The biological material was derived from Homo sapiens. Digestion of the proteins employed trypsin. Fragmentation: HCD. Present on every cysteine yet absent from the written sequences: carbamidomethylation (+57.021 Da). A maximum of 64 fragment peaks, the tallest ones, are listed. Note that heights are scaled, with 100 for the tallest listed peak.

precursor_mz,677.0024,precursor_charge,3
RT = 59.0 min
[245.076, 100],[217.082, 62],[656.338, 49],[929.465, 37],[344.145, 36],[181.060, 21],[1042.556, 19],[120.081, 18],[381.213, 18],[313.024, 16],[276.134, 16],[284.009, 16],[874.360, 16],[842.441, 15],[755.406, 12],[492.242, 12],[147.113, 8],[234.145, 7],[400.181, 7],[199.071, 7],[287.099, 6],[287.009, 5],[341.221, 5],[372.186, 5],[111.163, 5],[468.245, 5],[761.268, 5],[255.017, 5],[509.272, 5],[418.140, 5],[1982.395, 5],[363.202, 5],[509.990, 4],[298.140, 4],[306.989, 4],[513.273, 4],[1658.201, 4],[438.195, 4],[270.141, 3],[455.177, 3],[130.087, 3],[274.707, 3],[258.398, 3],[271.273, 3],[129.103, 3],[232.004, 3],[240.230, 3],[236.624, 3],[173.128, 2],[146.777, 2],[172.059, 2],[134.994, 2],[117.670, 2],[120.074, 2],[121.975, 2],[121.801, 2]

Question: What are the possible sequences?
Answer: DEVMGDNLLLSSVFQFSK - secure

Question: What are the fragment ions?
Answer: 120.081 = immonium F, 129.103 = y1-H2O, 130.087 = y1-NH3, 147.113 = y1, 217.082 = a2, 234.145 = y2, 245.076 = b2, 276.134 = internal FQ, 287.099 = internal GDN, 344.145 = b3, 363.202 = y3-H2O, 381.213 = y3, 400.181 = internal GDNL, 418.140 = internal MGDN, 492.242 = y4-NH3, 509.272 = y4, 513.273 = y9-NH3++, 656.338 = y5, 755.406 = y6, 761.268 = b7, 842.441 = y7, 874.360 = b8, 929.465 = y8, 1042.556 = y9

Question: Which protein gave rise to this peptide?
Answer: Centrosomal protein of 170 kDa (CEP170, Q5SW79), residues 1409 to 1426; number of other genes with the same peptide: 1.

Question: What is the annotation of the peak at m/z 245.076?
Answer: The ion observed at m/z 245.076 is b2. It represents the first 2 residues (DE), charge 1+.

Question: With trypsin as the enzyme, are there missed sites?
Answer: None present.